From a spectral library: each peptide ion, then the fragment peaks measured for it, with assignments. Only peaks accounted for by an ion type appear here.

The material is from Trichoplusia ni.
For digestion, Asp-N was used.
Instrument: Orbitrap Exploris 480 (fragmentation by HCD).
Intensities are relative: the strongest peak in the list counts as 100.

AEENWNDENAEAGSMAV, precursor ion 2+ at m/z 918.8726
173.092 44 a2
175.091 35 int MA-CO
189.124 92 y2
191.085 24 int SM-CO
198.088 36 int AGS-H2O
201.087 100 b2
203.085 36 int MA
216.098 41 int AGS
219.081 20 int SM
258.091 38 int GSM-H2O
276.102 29 int GSM
320.165 20 y3
330.129 22 b3
347.139 39 int AGSM
444.172 42 b4
602.258 23 a5
613.224 21 b5-NH3
630.252 57 b5
727.266 25 b6-NH3
744.291 28 b6
859.328 33 b7
971.341 29 b8-NH3
988.365 24 b8
1102.414 32 b9
1156.425 38 b10-NH3
1173.452 63 b10
1285.468 24 b11-NH3
1302.488 29 b11
Certainty: 99%

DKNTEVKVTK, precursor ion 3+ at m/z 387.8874
129.102 54 y1-H2O
130.086 8 y1-NH3
147.113 7 y1
226.119 7 b2-H2O
248.161 10 y2
287.700 6 y5++
330.180 100 a3
347.229 12 y3
358.170 11 b3
382.212 6 parent-NH3+++
475.324 7 y4
703.435 5 y6
Certainty: 99%